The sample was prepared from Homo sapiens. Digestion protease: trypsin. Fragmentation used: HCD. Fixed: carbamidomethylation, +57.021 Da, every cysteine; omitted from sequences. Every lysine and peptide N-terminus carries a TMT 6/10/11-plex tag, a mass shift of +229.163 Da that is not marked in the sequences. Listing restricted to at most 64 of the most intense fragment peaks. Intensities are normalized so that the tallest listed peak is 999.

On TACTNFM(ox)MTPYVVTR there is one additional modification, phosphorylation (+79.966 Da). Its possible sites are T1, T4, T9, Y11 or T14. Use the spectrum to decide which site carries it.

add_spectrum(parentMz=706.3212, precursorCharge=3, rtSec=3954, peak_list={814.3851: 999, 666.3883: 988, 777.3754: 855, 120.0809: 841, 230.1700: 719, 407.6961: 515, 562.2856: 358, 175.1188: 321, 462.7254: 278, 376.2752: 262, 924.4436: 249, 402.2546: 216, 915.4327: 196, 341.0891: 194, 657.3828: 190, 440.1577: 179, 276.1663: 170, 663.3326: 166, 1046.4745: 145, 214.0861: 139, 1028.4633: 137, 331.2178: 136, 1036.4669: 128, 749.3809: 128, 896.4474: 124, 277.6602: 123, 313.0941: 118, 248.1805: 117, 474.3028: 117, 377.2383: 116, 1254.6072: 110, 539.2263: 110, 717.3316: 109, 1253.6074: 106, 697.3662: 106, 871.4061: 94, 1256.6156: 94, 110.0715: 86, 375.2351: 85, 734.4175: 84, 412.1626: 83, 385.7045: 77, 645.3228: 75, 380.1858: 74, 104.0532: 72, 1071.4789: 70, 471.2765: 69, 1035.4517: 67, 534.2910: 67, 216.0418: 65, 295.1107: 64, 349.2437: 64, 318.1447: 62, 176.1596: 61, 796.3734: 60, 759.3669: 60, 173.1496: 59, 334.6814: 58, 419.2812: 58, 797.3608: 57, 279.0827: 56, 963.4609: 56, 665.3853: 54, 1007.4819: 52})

Take y6^2+ at 407.6961, y5 at 717.3316 and y6 at 814.3851: this evidence fits Y11 and not T9. Ion(s) y2 at 276.1663, y3 at 375.2351 and y4 at 474.3028: match for Y11, no match for T14. y6^2+ at 407.6961, b5 at 777.3754 and y6 at 814.3851 can be matched with the modification on Y11, but not with it on T4. The modification is assigned to Y11: TACTNFM(ox)MTPY(ph)VVTR.

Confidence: confident
Matched peaks: immonium M 104.0532, immonium F 120.0809, y1 175.1188, immonium Y(ph) 216.0418, whole tag 230.1700, y2 276.1663, int. M(ox)M 279.0827, int. FM(ox) 295.1107, int. PY(ph)-CO 313.0941, b1 331.2178, int. PY(ph) 341.0891, y3 375.2351, b2 402.2546, y6^2+ 407.6961, int. PY(ph)V 440.1577, y4 474.3028, a3 534.2910, int. PY(ph)VV 539.2263, b3 562.2856, b4-H2O 645.3228, b4 663.3326, y5 717.3316, a5 749.3809, b5-H2O 759.3669, b5 777.3754, y6-H2O 796.3734, y6-NH3 797.3608, y6 814.3851, a6 896.4474, y7 915.4327, b6 924.4436, b7-CH4SO 1007.4819, y8-H2O 1028.4633, y8 1046.4745, b7 1071.4789